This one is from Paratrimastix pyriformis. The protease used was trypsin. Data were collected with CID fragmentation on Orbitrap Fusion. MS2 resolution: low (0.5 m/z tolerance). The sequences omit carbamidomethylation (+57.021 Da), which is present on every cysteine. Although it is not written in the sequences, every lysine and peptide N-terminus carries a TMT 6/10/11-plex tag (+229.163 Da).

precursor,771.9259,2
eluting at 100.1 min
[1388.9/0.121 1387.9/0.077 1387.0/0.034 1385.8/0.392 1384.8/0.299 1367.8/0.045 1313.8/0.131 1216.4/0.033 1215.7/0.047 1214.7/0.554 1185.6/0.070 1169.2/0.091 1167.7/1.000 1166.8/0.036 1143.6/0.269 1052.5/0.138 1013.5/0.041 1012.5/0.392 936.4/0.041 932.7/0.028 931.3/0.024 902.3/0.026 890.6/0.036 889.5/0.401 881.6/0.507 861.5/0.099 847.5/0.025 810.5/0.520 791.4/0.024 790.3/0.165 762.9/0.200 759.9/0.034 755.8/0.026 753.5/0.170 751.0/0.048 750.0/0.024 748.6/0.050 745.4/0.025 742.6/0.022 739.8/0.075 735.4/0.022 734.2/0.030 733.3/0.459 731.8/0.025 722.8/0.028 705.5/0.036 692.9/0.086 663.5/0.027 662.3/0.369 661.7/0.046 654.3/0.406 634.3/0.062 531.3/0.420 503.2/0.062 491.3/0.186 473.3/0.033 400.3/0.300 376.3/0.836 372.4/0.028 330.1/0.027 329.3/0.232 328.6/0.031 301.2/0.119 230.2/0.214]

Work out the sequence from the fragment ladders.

For the precursor at m/z 771.9259 in charge state 2+, the neutral mass is 1541.837 Da.

y series, read from the C-terminus, starting from water plus a proton (19.018):
y1 376.3: +357.3 = K(+229.16)
y2 491.3: +115.0 = D
y3 654.3: +163.0 = Y
y4 753.5: +99.2 = V
y5 810.5: +57.0 = G
y6 881.6: +71.1 = A
y7 1012.5: +130.9 = M
y8 1143.6: +131.1 = M
y9 1214.7: +71.1 = A
What is left from the last y ion to MH+: 328.1 = V with the terminal +229.16

b series read N-terminus first; origin at a proton (1.007):
b1 329.3: +328.3 = V with the terminal +229.16
b2 400.3: +71.0 = A
b3 531.3: +131.0 = M
b4 662.3: +131.0 = M
b5 733.3: +71.0 = A
b6 790.3: +57.0 = G
b7 889.5: +99.2 = V
b8 1052.5: +163.0 = Y
b9 1167.7: +115.2 = D
From: last b ion; to: whole peptide (MH+ - H2O); difference: 357.1 = K(+229.16)

It matches VAMMAGVYDK, which is 1541.835 Da by calculation.

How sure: secure
Fragment assignments: y1 at 376.3 | y2 at 491.3 | y3 at 654.3 | y4 at 753.5 | y5 at 810.5 | y6 at 881.6 | y7 at 1012.5 | y8 at 1143.6 | y9 at 1214.7 | b1 at 329.3 | b2 at 400.3 | b3 at 531.3 | b4 at 662.3 | b5 at 733.3 | b6 at 790.3 | b7 at 889.5 | b8 at 1052.5 | b9 at 1167.7 | y2-H2O at 473.3 | a1 at 301.2 | a2 at 372.4 | a3 at 503.2 | a4 at 634.3 | a5 at 705.5 | a7 at 861.5 | precursor-H2O(2+) at 762.9 | b4+i at 663.5 | b5+i at 734.2 | b6+i at 791.4 | b7+i at 890.6 | y7+i at 1013.5 | y9+i at 1215.7